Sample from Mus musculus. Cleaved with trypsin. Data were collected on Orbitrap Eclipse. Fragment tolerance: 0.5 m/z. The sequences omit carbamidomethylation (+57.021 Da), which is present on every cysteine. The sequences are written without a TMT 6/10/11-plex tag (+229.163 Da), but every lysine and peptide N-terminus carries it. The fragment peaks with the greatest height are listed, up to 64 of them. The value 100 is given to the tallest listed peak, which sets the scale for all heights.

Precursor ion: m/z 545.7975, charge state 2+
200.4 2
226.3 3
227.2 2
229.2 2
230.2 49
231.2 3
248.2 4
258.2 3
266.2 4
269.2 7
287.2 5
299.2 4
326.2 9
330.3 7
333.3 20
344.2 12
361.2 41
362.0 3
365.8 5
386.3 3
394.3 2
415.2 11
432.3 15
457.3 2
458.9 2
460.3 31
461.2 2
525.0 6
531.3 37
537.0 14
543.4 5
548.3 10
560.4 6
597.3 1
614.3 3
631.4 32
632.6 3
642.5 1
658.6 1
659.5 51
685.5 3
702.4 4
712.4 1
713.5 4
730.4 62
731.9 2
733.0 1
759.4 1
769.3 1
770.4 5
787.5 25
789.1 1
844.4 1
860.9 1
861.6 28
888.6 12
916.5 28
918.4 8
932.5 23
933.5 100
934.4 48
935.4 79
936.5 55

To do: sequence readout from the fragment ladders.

The uncharged mass of the precursor at m/z 545.7975 (2+) is 1089.580 Da.

The y ladder begins at 19.018 (water plus a proton) and is read from the C-terminus:
y ion 560.4: +541.4 = a gap (residues unknown)
y ion 631.4: +71.0 = A
y ion 730.4: +99.0 = V
Gap between the last y ion and the whole peptide (MH+): 360.2 = M with the terminal +229.16

b series, N-terminal end first, starting from the mass of a proton (1.007):
b2 460.3: +459.3 = possibly D + D, or E + T, or M + V, after taking off the terminal +229.16
b3 531.3: +71.0 = A
b4 659.5: +128.2 = Q
b ion 787.5: +128.0 = possibly Q, or A + G
b ion 916.5: +129.0 = E
Gap from the last b ion to MH+ - H2O: 156.1 = R

These singly charged ions give only part of the sequence: MVAQ[128.0 Da]ER.

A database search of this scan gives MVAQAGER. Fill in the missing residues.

AG accounts for the 128.0 gap (calc. 128.059).
Total: 1089.580 Da calculated, 1089.580 Da from the precursor.

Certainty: 99%
Explained peaks:
287.2  y2-NH3
333.3  a1
344.2  y3-NH3
361.2  y3 or b1
415.2  y4-NH3
432.3  y4 or a2
460.3  b2
461.2  b2 isotope
531.3  b3
537.0  parent-H2O++
543.4  y5-NH3
560.4  y5
614.3  y6-NH3
631.4  y6
659.5  b4
730.4  y7
770.4  b6-NH3
787.5  b6
916.5  b7